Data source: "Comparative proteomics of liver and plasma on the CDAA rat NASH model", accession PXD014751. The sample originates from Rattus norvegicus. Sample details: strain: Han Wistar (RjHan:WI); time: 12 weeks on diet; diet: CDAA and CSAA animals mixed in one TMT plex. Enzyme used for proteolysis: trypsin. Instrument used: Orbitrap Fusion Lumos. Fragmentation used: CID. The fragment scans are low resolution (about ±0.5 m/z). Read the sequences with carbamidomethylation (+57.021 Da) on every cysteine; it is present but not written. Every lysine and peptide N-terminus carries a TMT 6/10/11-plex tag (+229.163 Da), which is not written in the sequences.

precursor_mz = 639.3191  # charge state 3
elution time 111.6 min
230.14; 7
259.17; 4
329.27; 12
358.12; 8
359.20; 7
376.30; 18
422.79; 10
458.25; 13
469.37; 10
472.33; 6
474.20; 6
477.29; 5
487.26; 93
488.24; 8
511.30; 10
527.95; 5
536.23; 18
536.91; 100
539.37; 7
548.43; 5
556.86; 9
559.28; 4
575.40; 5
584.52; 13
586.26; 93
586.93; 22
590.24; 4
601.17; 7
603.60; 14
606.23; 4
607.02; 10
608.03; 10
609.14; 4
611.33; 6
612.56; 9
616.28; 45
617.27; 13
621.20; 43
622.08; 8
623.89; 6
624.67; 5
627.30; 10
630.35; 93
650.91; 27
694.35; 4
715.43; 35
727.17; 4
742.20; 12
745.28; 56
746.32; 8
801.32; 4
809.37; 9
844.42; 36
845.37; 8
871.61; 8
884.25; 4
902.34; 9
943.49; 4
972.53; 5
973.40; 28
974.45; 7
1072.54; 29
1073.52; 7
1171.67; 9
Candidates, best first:
1. VPSSDEEVVEEPQSR | 99%
Mods: only the fixed ones; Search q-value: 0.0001; From protein: Tankyrase 1 binding protein 1 (Tnks1bp1, D3ZF26); Location: 1594-1608; Precursor neutral mass: 1914.935 Da; Stretches of unproven order: P2-E7, P12-S14
Assigned peaks:
y9++ or b8++: 536.91
y4: 487.26
b9++: 586.26
y6: 745.28
y5: 616.28
y7 or b6: 844.42
b5 or b11++: 715.43
y9 or b8: 1072.54
b7: 973.40
b10++: 650.91
y5 isotope: 617.27
b1: 329.27
y7++: 422.79
b9: 1171.67
y6 isotope: 746.32
b14++: 871.61
y4 isotope: 488.24
b7 isotope: 974.45
y8++: 472.33
y8: 943.49